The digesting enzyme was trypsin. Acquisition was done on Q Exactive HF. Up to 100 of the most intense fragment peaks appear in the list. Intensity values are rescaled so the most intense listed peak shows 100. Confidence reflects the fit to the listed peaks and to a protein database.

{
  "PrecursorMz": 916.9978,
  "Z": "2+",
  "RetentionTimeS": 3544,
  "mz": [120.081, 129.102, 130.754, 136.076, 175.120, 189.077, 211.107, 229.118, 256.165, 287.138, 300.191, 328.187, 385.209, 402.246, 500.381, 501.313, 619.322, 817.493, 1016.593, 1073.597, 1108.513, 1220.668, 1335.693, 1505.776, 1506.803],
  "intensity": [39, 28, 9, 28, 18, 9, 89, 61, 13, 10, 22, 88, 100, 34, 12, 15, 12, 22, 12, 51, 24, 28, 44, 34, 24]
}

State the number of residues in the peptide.
Residues: 18.

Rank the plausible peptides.
1) [+42.0106]-SVVGIDFGAQSTKVGVAR [near certain, 99%]

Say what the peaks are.
385.209 = b4; 211.107 = b2-H2O; 328.187 = b3; 229.118 = b2; 1073.597 = y11; 1335.693 = y13; 120.081 = Imm-F; 402.246 = y4; 1220.668 = y12; 300.191 = a3; 817.493 = y8; 175.120 = y1; 501.313 = y5; 256.165 = int VVG; 1016.593 = y10